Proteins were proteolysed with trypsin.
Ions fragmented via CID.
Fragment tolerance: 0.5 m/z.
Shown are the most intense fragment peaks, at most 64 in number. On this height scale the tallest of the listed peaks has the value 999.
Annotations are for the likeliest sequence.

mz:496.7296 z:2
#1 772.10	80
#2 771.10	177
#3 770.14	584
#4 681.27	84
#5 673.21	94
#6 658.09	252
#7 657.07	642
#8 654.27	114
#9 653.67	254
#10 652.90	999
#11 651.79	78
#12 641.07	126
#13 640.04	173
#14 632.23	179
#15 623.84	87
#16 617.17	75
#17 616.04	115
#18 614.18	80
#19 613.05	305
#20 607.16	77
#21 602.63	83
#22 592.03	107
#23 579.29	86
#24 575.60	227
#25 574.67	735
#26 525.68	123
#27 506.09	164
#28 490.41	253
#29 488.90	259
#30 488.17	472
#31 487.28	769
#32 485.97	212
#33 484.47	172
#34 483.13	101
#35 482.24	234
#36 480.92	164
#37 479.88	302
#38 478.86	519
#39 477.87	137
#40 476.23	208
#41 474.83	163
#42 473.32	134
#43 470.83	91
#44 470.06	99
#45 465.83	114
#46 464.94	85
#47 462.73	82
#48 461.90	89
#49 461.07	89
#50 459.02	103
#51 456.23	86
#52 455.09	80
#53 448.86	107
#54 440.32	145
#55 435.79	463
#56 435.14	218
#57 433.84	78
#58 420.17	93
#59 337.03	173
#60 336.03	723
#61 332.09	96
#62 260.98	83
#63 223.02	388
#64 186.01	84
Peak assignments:
- 223.02: y2
- 336.03: y3
- 506.09: y5
- 657.07: b6
- 770.14: b7
- 470.06: b4-NH3
- 658.09: b6 M+1
- 771.10: b7 M+1
Top hit: GWDQGLLGM(+15.99) (prob. 45%) / GWDQGILGM(+15.99) (prob. 45%)
Mass alone cannot separate the I and L versions.
Precursor neutral mass: 991.445 Da